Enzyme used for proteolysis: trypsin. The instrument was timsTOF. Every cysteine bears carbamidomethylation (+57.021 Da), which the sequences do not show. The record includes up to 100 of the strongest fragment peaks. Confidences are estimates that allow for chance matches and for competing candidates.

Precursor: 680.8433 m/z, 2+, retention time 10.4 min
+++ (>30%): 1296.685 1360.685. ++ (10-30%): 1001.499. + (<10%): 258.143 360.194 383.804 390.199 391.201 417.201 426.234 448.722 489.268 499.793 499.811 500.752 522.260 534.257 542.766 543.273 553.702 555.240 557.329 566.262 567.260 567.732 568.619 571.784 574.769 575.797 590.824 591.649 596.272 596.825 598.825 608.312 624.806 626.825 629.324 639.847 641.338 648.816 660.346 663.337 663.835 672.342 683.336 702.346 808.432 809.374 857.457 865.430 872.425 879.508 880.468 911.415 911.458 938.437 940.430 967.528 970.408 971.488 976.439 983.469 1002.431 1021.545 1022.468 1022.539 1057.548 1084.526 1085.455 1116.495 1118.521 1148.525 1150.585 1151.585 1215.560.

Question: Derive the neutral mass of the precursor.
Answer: 1359.672 Da, found by subtracting 1.00728 from the m/z and multiplying the difference by 2.

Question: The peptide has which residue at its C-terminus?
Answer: K = lysine.

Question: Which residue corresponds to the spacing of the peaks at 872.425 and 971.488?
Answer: Observed difference: 99.063. Matching residue: valine (V). Residue mass: 99.068.

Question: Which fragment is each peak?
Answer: 1360.685: prec, 1001.499: y9, 574.769: y10++, 543.273: b10++, 808.432: b8-CH4SO, 971.488: b9, 660.346: b6, 1151.585: b11-CH4SO isotope, 1150.585: b11-CH4SO, 566.262: y10-NH3++, 360.194: b3, 489.268: y4, 1148.525: y10, 1021.545: b10-CH4SO, 390.199: y3, 683.336: y6-H2O, 258.143: y2-H2O, 872.425: b8, 672.342: prec-NH3++, 857.457: y7

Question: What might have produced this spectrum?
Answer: LVM(ox)GSRPDVNEK
Match confidence: 99%

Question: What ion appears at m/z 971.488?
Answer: mz=971.488; ion=b9; description=the first 9 residues (LVMGSRPDV), charge 1+